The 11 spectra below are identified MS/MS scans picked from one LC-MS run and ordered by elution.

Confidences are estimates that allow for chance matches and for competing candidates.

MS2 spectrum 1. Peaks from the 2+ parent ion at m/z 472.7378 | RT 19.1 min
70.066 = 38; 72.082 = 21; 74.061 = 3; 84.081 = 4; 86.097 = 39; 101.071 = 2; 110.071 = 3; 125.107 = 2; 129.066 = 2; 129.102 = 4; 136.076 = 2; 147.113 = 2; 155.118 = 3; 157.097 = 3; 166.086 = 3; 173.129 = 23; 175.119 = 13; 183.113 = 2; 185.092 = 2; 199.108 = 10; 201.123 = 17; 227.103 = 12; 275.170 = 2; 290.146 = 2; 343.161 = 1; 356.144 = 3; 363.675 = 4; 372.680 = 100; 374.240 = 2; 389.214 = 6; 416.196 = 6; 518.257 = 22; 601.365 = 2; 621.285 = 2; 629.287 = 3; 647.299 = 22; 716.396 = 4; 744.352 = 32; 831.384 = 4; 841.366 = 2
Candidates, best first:
1) LSPEEVDR (secure, 99%)
Precursor error: -0.0 ppm; Protein: Tartronate semialdehyde reductase (Pden_3216, A1B703)
Annotated peaks:
70.066 = 38 "immonium P"; 72.082 = 21 "immonium V"; 74.061 = 3 "?"; 84.081 = 4 "?"; 86.097 = 39 "immonium L/I"; 101.071 = 2 "?"; 110.071 = 3 "?"; 125.107 = 2 "?"; 129.066 = 2 "?"; 129.102 = 4 "?"; 136.076 = 2 "?"; 147.113 = 2 "?"; 155.118 = 3 "?"; 157.097 = 3 "int. SP-CO"; 166.086 = 3 "?"; 173.129 = 23 "a2"; 175.119 = 13 "y1"; 183.113 = 2 "b2-H2O"; 185.092 = 2 "int. SP"; 199.108 = 10 "int. PE-CO"; 201.123 = 17 "b2"; 227.103 = 12 "int. PE"; 275.170 = 2 "?"; 290.146 = 2 "y2"; 343.161 = 1 "?"; 356.144 = 3 "int. PEE"; 363.675 = 4 "y6-H2O²⁺"; 372.680 = 100 "y6²⁺"; 374.240 = 2 "?"; 389.214 = 6 "y3"; 416.196 = 6 "y7²⁺"; 518.257 = 22 "y4"; 601.365 = 2 "?"; 621.285 = 2 "?"; 629.287 = 3 "y5-H2O"; 647.299 = 22 "y5"; 716.396 = 4 "?"; 744.352 = 32 "y6"; 831.384 = 4 "y7"; 841.366 = 2 "?"

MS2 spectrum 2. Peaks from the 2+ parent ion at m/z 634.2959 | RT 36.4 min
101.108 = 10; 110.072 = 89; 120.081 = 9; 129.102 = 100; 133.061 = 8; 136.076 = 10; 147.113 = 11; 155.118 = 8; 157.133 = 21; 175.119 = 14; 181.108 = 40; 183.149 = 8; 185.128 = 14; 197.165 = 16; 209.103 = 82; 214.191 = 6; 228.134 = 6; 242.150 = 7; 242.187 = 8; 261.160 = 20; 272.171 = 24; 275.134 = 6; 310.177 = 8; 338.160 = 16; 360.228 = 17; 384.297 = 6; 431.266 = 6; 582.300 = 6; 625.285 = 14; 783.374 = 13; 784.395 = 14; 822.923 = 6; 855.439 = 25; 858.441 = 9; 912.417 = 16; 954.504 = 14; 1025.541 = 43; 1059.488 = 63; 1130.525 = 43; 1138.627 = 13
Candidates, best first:
1) HAFENSPFYR (secure, 99%)
Precursor error: -0.7 ppm; Protein: Phenylacetate-coenzyme A ligase (Pden_4801, A1BBG8)
Annotated peaks:
101.108 = 10 "?"; 110.072 = 89 "immonium H"; 120.081 = 9 "immonium F"; 129.102 = 100 "?"; 133.061 = 8 "?"; 136.076 = 10 "immonium Y"; 147.113 = 11 "?"; 155.118 = 8 "?"; 157.133 = 21 "?"; 175.119 = 14 "y1"; 181.108 = 40 "a2"; 183.149 = 8 "?"; 185.128 = 14 "?"; 197.165 = 16 "?"; 209.103 = 82 "b2"; 214.191 = 6 "?"; 228.134 = 6 "?"; 242.150 = 7 "?"; 242.187 = 8 "?"; 261.160 = 20 "?"; 272.171 = 24 "?"; 275.134 = 6 "?"; 310.177 = 8 "?"; 338.160 = 16 "b3-H2O"; 360.228 = 17 "?"; 384.297 = 6 "?"; 431.266 = 6 "?"; 582.300 = 6 "y4"; 625.285 = 14 "p-H2O²⁺"; 783.374 = 13 "y6"; 784.395 = 14 "?"; 822.923 = 6 "?"; 855.439 = 25 "?"; 858.441 = 9 "?"; 912.417 = 16 "y7"; 954.504 = 14 "?"; 1025.541 = 43 "?"; 1059.488 = 63 "y8"; 1130.525 = 43 "y9"; 1138.627 = 13 "?"
Probably mixed in: KIAVAAQQFYK [z=2] - 147.11 (y1), 242.19 (b2), 310.18 (y2), 784.40 (y6), 855.44 (y7), 954.50 (y8), 1025.54 (y9), 1138.63 (y10)

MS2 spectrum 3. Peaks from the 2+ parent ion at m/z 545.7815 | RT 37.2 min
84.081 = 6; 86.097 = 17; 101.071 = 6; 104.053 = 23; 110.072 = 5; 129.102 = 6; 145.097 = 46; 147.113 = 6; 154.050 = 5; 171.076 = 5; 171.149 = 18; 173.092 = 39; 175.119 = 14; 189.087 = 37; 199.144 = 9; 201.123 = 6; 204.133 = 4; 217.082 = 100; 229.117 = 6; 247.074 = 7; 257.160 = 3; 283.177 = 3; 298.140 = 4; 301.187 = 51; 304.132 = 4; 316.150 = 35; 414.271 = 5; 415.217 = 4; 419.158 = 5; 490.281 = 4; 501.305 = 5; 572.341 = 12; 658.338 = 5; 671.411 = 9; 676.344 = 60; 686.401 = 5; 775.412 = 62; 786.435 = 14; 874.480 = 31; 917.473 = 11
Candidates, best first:
1) SEVVEGCIVR (probable, 90%)
Protein: 2,3,4,5-tetrahydropyridine-2,6-dicarboxylate N-succinyltransferase (dapD, A1B507)
Annotated peaks:
84.081 = 6 "?"; 86.097 = 17 "immonium L/I"; 101.071 = 6 "?"; 104.053 = 23 "?"; 110.072 = 5 "?"; 129.102 = 6 "?"; 145.097 = 46 "?"; 147.113 = 6 "?"; 154.050 = 5 "?"; 171.076 = 5 "?"; 171.149 = 18 "int. VV-CO"; 173.092 = 39 "?"; 175.119 = 14 "y1"; 189.087 = 37 "a2"; 199.144 = 9 "int. VV"; 201.123 = 6 "int. EV-CO"; 204.133 = 4 "?"; 217.082 = 100 "b2"; 229.117 = 6 "int. EV"; 247.074 = 7 "?"; 257.160 = 3 "y2-NH3"; 283.177 = 3 "?"; 298.140 = 4 "b3-H2O"; 301.187 = 51 "?"; 304.132 = 4 "?"; 316.150 = 35 "b3"; 414.271 = 5 "?"; 415.217 = 4 "b4"; 419.158 = 5 "?"; 490.281 = 4 "y4"; 501.305 = 5 "?"; 572.341 = 12 "?"; 658.338 = 5 "y6-H2O"; 671.411 = 9 "?"; 676.344 = 60 "y6"; 686.401 = 5 "?"; 775.412 = 62 "y7"; 786.435 = 14 "?"; 874.480 = 31 "y8"; 917.473 = 11 "?"
Probably mixed in: TAMDVASLPGK [z=2] - 147.11 (y1), 173.09 (b2), 204.13 (y2), 301.19 (y3), 304.13 (b3), 414.27 (y4), 419.16 (b4), 501.31 (y5), 572.34 (y6), 671.41 (y7), 786.44 (y8), 917.47 (y9)

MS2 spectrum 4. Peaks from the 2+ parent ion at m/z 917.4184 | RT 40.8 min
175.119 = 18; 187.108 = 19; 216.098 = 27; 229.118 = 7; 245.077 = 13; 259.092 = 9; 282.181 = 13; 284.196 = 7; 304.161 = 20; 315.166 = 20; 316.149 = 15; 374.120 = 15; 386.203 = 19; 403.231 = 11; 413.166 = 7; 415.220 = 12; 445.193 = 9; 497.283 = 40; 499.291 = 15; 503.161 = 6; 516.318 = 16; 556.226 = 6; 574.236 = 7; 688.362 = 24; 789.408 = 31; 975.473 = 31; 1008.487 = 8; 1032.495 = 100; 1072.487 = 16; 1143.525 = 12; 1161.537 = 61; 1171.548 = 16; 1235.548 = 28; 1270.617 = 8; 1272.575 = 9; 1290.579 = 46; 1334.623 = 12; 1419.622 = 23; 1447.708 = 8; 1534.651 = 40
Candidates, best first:
1) VSIDEEEGGETGDLVER (secure, 99%)
Precursor error: -2.9 ppm; Protein: DNA topoisomerase 4 subunit B (parE, A1B339)
Annotated peaks:
175.119 = 18 "y1"; 187.108 = 19 "b2"; 216.098 = 27 "?"; 229.118 = 7 "int. ID"; 245.077 = 13 "int. DE"; 259.092 = 9 "int. EE"; 282.181 = 13 "b3-H2O"; 284.196 = 7 "?"; 304.161 = 20 "y2"; 315.166 = 20 "?"; 316.149 = 15 "int. SID"; 374.120 = 15 "int. DEE"; 386.203 = 19 "y3-NH3"; 403.231 = 11 "y3"; 413.166 = 7 "?"; 415.220 = 12 "b4"; 445.193 = 9 "int. SIDE"; 497.283 = 40 "?"; 499.291 = 15 "y4-NH3"; 503.161 = 6 "int. DEEE"; 516.318 = 16 "y4"; 556.226 = 6 "?"; 574.236 = 7 "?"; 688.362 = 24 "y6"; 789.408 = 31 "y7"; 975.473 = 31 "y9"; 1008.487 = 8 "?"; 1032.495 = 100 "y10"; 1072.487 = 16 "?"; 1143.525 = 12 "y11-H2O"; 1161.537 = 61 "y11"; 1171.548 = 16 "?"; 1235.548 = 28 "?"; 1270.617 = 8 "?"; 1272.575 = 9 "y12-H2O"; 1290.579 = 46 "y12"; 1334.623 = 12 "?"; 1419.622 = 23 "y13"; 1447.708 = 8 "?"; 1534.651 = 40 "y14"
Probably mixed in: SQVALVYGQM(ox)NEPPGAR [z=2] - 216.10 (b2), 315.17 (b3), 497.28 (y5), 1072.49 (y10), 1235.55 (y11), 1334.62 (y12), 1447.71 (y13)

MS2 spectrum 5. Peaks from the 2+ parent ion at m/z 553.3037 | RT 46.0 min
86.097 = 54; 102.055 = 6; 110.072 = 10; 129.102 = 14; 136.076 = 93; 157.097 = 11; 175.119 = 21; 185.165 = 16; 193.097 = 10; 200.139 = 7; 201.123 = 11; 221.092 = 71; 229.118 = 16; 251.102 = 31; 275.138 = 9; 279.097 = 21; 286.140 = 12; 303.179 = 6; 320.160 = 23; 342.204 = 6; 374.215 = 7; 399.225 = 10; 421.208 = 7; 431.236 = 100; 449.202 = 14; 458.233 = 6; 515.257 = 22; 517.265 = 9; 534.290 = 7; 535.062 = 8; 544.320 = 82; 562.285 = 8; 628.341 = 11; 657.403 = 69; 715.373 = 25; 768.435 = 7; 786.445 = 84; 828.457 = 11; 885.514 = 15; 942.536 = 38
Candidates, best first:
1) YGVELIGAQR (secure, 99%)
Precursor error: +0.1 ppm; Protein: Carbamoyl phosphate synthase large chain (carB, A1B380)
Annotated peaks:
86.097 = 54 "immonium L/I"; 102.055 = 6 "immonium E"; 110.072 = 10 "?"; 129.102 = 14 "int. GV-CO"; 136.076 = 93 "immonium Y"; 157.097 = 11 "int. GV"; 175.119 = 21 "y1"; 185.165 = 16 "?"; 193.097 = 10 "a2"; 200.139 = 7 "?"; 201.123 = 11 "int. VE-CO"; 221.092 = 71 "b2"; 229.118 = 16 "int. VE"; 251.102 = 31 "?"; 275.138 = 9 "?"; 279.097 = 21 "?"; 286.140 = 12 "int. GVE"; 303.179 = 6 "y2"; 320.160 = 23 "b3"; 342.204 = 6 "int. VEL"; 374.215 = 7 "y3"; 399.225 = 10 "int. GVEL"; 421.208 = 7 "a4"; 431.236 = 100 "y4"; 449.202 = 14 "b4"; 458.233 = 6 "?"; 515.257 = 22 "?"; 517.265 = 9 "?"; 534.290 = 7 "a5"; 535.062 = 8 "?"; 544.320 = 82 "y5"; 562.285 = 8 "b5"; 628.341 = 11 "?"; 657.403 = 69 "y6"; 715.373 = 25 "?"; 768.435 = 7 "y7-H2O"; 786.445 = 84 "y7"; 828.457 = 11 "?"; 885.514 = 15 "y8"; 942.536 = 38 "y9"

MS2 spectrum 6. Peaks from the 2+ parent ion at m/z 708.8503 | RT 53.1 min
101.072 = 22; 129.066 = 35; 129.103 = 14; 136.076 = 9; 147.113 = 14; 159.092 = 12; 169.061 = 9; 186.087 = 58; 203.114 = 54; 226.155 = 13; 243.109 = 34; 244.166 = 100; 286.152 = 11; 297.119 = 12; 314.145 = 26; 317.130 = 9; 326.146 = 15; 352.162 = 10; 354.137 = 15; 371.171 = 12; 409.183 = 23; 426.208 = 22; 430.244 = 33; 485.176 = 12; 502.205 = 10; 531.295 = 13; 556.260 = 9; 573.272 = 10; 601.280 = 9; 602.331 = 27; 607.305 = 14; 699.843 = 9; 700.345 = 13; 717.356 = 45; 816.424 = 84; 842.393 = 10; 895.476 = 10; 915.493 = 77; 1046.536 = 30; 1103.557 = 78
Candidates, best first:
1) AGGQGMVVDATWPK (secure, 99%)
Precursor error: -0.5 ppm; Protein: Leucine--tRNA ligase (leuS, A1B5Q5)
Annotated peaks:
101.072 = 22 "a2"; 129.066 = 35 "b2"; 129.103 = 14 "y1-H2O"; 136.076 = 9 "?"; 147.113 = 14 "y1"; 159.092 = 12 "immonium W"; 169.061 = 9 "?"; 186.087 = 58 "b3"; 203.114 = 54 "?"; 226.155 = 13 "y2-H2O"; 243.109 = 34 "int. GGQ"; 244.166 = 100 "y2"; 286.152 = 11 "a4"; 297.119 = 12 "b4-NH3"; 314.145 = 26 "b4"; 317.130 = 9 "int. QGM"; 326.146 = 15 "?"; 352.162 = 10 "?"; 354.137 = 15 "b5-NH3"; 371.171 = 12 "b5"; 409.183 = 23 "?"; 426.208 = 22 "?"; 430.244 = 33 "y3"; 485.176 = 12 "?"; 502.205 = 10 "b6"; 531.295 = 13 "y4"; 556.260 = 9 "?"; 573.272 = 10 "?"; 601.280 = 9 "b7"; 602.331 = 27 "y5"; 607.305 = 14 "y11-H2O²⁺"; 699.843 = 9 "p-H2O²⁺"; 700.345 = 13 "b8"; 717.356 = 45 "y6"; 816.424 = 84 "y7"; 842.393 = 10 "?"; 895.476 = 10 "?"; 915.493 = 77 "y8"; 1046.536 = 30 "y9"; 1103.557 = 78 "y10"

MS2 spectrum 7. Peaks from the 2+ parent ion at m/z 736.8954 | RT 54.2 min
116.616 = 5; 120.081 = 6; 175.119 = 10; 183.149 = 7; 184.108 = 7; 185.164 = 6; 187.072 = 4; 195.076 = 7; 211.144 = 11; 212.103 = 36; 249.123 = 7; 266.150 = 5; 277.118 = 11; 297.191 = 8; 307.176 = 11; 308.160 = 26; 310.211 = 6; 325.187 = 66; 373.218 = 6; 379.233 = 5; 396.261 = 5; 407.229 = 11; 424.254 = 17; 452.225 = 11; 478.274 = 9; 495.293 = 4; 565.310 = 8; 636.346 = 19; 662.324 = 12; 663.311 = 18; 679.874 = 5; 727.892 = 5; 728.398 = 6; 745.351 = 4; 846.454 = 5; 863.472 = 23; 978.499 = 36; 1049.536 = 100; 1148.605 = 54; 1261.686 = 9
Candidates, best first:
1) NPLVADQVAINYR (secure, 99%)
Precursor error: -1.4 ppm; Protein: Uncharacterized peroxidase-related enzyme (Pden_4592, A1BAW1)
Annotated peaks:
116.616 = 5 "?"; 120.081 = 6 "?"; 175.119 = 10 "y1"; 183.149 = 7 "int. PL-CO"; 184.108 = 7 "a2"; 185.164 = 6 "?"; 187.072 = 4 "int. AD"; 195.076 = 7 "b2-NH3"; 211.144 = 11 "int. PL"; 212.103 = 36 "b2"; 249.123 = 7 "?"; 266.150 = 5 "?"; 277.118 = 11 "?"; 297.191 = 8 "a3"; 307.176 = 11 "b3-H2O"; 308.160 = 26 "b3-NH3"; 310.211 = 6 "int. PLV"; 325.187 = 66 "b3"; 373.218 = 6 "?"; 379.233 = 5 "?"; 396.261 = 5 "a4"; 407.229 = 11 "b4-NH3"; 424.254 = 17 "b4"; 452.225 = 11 "y3"; 478.274 = 9 "?"; 495.293 = 4 "b5"; 565.310 = 8 "y4"; 636.346 = 19 "y5"; 662.324 = 12 "?"; 663.311 = 18 "?"; 679.874 = 5 "y12²⁺"; 727.892 = 5 "p-H2O²⁺"; 728.398 = 6 "p-H2O²⁺ 13C"; 745.351 = 4 "?"; 846.454 = 5 "y7-NH3"; 863.472 = 23 "y7"; 978.499 = 36 "y8"; 1049.536 = 100 "y9"; 1148.605 = 54 "y10"; 1261.686 = 9 "y11"

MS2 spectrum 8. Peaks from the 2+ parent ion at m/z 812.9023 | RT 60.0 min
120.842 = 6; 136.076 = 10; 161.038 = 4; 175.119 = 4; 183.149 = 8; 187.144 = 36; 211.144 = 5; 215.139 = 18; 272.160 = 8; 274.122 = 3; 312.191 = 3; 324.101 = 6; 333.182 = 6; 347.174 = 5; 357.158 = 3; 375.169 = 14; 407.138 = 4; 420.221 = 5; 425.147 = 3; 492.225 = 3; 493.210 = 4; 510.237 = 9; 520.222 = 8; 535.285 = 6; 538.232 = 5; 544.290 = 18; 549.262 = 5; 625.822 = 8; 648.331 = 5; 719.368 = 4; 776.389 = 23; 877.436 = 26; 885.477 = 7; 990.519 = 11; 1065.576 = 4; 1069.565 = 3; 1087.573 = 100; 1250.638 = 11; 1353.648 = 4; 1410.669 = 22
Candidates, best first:
1) TLGCYPLTGAVESSAR (probable, 90%)
Protein: Sulfate adenylyltransferase subunit 2 (cysD, A1BAB5)
Annotated peaks:
120.842 = 6 "?"; 136.076 = 10 "immonium Y"; 161.038 = 4 "int. GC"; 175.119 = 4 "y1"; 183.149 = 8 "int. PL-CO"; 187.144 = 36 "a2"; 211.144 = 5 "int. PL"; 215.139 = 18 "b2"; 272.160 = 8 "b3"; 274.122 = 3 "int. LGC"; 312.191 = 3 "int. PLT"; 324.101 = 6 "int. GCY"; 333.182 = 6 "?"; 347.174 = 5 "a4"; 357.158 = 3 "b4-H2O"; 375.169 = 14 "b4"; 407.138 = 4 "?"; 420.221 = 5 "y4"; 425.147 = 3 "?"; 492.225 = 3 "?"; 493.210 = 4 "?"; 510.237 = 9 "a5"; 520.222 = 8 "b5-H2O"; 535.285 = 6 "y11-H2O²⁺"; 538.232 = 5 "b5"; 544.290 = 18 "y11²⁺"; 549.262 = 5 "y5"; 625.822 = 8 "y12²⁺"; 648.331 = 5 "y6"; 719.368 = 4 "y7"; 776.389 = 23 "y8"; 877.436 = 26 "y9"; 885.477 = 7 "?"; 990.519 = 11 "y10"; 1065.576 = 4 "?"; 1069.565 = 3 "y11-H2O"; 1087.573 = 100 "y11"; 1250.638 = 11 "y12"; 1353.648 = 4 "y13"; 1410.669 = 22 "y14"

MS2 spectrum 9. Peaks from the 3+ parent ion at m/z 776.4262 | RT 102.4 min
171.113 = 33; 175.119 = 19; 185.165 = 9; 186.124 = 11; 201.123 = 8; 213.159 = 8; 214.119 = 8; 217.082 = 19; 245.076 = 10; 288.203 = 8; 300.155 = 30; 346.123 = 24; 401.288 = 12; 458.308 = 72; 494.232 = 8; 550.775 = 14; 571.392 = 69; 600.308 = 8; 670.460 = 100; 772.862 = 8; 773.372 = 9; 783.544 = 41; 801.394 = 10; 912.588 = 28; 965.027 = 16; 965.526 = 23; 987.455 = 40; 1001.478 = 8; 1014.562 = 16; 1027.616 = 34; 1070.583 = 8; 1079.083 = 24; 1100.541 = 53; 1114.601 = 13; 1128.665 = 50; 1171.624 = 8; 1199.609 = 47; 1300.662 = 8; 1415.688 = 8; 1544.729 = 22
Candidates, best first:
1) VAEVMDRGELVTDEIVIGLIR (secure, 99%)
Precursor error: +0.1 ppm; Protein: Adenylate kinase (adk, A1B049)
Annotated peaks:
171.113 = 33 "b2"; 175.119 = 19 "y1"; 185.165 = 9 "int. LV-CO"; 186.124 = 11 "?"; 201.123 = 8 "int. VT"; 213.159 = 8 "int. LV"; 214.119 = 8 "?"; 217.082 = 19 "int. TD"; 245.076 = 10 "int. DE"; 288.203 = 8 "y2"; 300.155 = 30 "b3"; 346.123 = 24 "int. TDE"; 401.288 = 12 "y3"; 458.308 = 72 "y4"; 494.232 = 8 "b9²⁺"; 550.775 = 14 "b10²⁺"; 571.392 = 69 "y5"; 600.308 = 8 "b11²⁺"; 670.460 = 100 "y6"; 772.862 = 8 "b14²⁺"; 773.372 = 9 "?"; 783.544 = 41 "y7"; 801.394 = 10 "b7"; 912.588 = 28 "y8"; 965.027 = 16 "y17²⁺"; 965.526 = 23 "y17²⁺ 13C"; 987.455 = 40 "b9"; 1001.478 = 8 "?"; 1014.562 = 16 "y18²⁺"; 1027.616 = 34 "y9"; 1070.583 = 8 "?"; 1079.083 = 24 "y19²⁺"; 1100.541 = 53 "b10"; 1114.601 = 13 "y20²⁺"; 1128.665 = 50 "y10"; 1171.624 = 8 "?"; 1199.609 = 47 "b11"; 1300.662 = 8 "b12"; 1415.688 = 8 "b13"; 1544.729 = 22 "b14"

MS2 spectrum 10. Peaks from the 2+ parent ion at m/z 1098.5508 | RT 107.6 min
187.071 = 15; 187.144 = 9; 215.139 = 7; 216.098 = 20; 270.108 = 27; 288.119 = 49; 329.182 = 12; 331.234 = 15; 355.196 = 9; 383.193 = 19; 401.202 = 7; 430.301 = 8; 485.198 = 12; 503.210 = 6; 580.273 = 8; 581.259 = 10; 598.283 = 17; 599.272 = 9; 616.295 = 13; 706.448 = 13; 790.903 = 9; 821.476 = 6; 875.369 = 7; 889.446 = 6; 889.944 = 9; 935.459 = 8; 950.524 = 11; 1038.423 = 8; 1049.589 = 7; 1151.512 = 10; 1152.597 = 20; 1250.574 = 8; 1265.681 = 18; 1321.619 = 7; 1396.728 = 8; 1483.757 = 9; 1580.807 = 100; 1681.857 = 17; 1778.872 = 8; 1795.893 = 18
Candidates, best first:
1) GETINTPSMLCVEDYLVALK (probable, 90%)
Protein: phosphoserine transaminase (Pden_0813, A1B081)
Annotated peaks:
187.071 = 15 "b2"; 187.144 = 9 "int. TI-CO"; 215.139 = 7 "int. TI"; 216.098 = 20 "int. NT"; 270.108 = 27 "b3-H2O"; 288.119 = 49 "b3"; 329.182 = 12 "int. TIN"; 331.234 = 15 "y3"; 355.196 = 9 "?"; 383.193 = 19 "b4-H2O"; 401.202 = 7 "b4"; 430.301 = 8 "y4"; 485.198 = 12 "?"; 503.210 = 6 "?"; 580.273 = 8 "?"; 581.259 = 10 "?"; 598.283 = 17 "b6-H2O"; 599.272 = 9 "b6-NH3"; 616.295 = 13 "b6"; 706.448 = 13 "y6"; 790.903 = 9 "y14²⁺"; 821.476 = 6 "y7"; 875.369 = 7 "?"; 889.446 = 6 "y16-H2O²⁺"; 889.944 = 9 "y16-NH3²⁺"; 935.459 = 8 "?"; 950.524 = 11 "y8"; 1038.423 = 8 "?"; 1049.589 = 7 "y9"; 1151.512 = 10 "?"; 1152.597 = 20 "y10"; 1250.574 = 8 "?"; 1265.681 = 18 "y11"; 1321.619 = 7 "?"; 1396.728 = 8 "y12"; 1483.757 = 9 "y13"; 1580.807 = 100 "y14"; 1681.857 = 17 "y15"; 1778.872 = 8 "y16-NH3"; 1795.893 = 18 "y16"

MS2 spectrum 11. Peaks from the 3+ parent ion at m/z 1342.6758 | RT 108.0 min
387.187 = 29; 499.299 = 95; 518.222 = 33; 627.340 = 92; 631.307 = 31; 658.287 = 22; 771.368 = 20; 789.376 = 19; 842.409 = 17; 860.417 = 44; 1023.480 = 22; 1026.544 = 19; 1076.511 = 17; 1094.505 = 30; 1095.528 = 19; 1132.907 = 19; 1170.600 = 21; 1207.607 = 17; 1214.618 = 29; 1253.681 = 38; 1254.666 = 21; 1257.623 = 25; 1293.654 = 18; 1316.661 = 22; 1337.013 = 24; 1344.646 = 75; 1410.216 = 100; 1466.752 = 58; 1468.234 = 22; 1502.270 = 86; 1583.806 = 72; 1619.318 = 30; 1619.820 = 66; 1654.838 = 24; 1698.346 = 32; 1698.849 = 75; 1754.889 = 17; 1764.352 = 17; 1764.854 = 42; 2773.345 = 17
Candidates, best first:
1) SAVEMLSAAYALHPGFAEAEILELGSDARPAFPDNLPR (probable, 90%)
Precursor error: +1.6 ppm; Protein: Glycine oxidase (Pden_0041, A1AY14)
Annotated peaks:
387.187 = 29 "b4"; 499.299 = 95 "y4"; 518.222 = 33 "b5"; 627.340 = 92 "y11²⁺"; 631.307 = 31 "b6"; 658.287 = 22 "?"; 771.368 = 20 "b8-H2O"; 789.376 = 19 "b8"; 842.409 = 17 "b9-H2O"; 860.417 = 44 "b9"; 1023.480 = 22 "b10"; 1026.544 = 19 "y9"; 1076.511 = 17 "b11-H2O"; 1094.505 = 30 "b11"; 1095.528 = 19 "?"; 1132.907 = 19 "?"; 1170.600 = 21 "?"; 1207.607 = 17 "b12"; 1214.618 = 29 "?"; 1253.681 = 38 "y11"; 1254.666 = 21 "?"; 1257.623 = 25 "b24²⁺"; 1293.654 = 18 "?"; 1316.661 = 22 "a13"; 1337.013 = 24 "p-NH3³⁺"; 1344.646 = 75 "b13"; 1410.216 = 100 "y26²⁺"; 1466.752 = 58 "y27²⁺"; 1468.234 = 22 "?"; 1502.270 = 86 "y28²⁺"; 1583.806 = 72 "y29²⁺"; 1619.318 = 30 "y30²⁺"; 1619.820 = 66 "y30²⁺ 13C"; 1654.838 = 24 "y31²⁺"; 1698.346 = 32 "y32²⁺"; 1698.849 = 75 "b17-H2O"; 1754.889 = 17 "y16"; 1764.352 = 17 "b34²⁺"; 1764.854 = 42 "b34²⁺ 13C"; 2773.345 = 17 "b27"

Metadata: The sample was sourced from Paracoccus denitrificans SD1. The study asks which enzymes let Paracoccus denitrificans grow on the PET monomer ethylene glycol. Label-free whole-cell proteomics compared cells grown on ethylene glycol with cells grown on glyoxylate, and also profiled laboratory-evolved strains grown on ethylene glycol. Recorded for this sample: material: cells. Cleaved with trypsin. Instrument: Orbitrap Exploris 480 (fragmentation by HCD).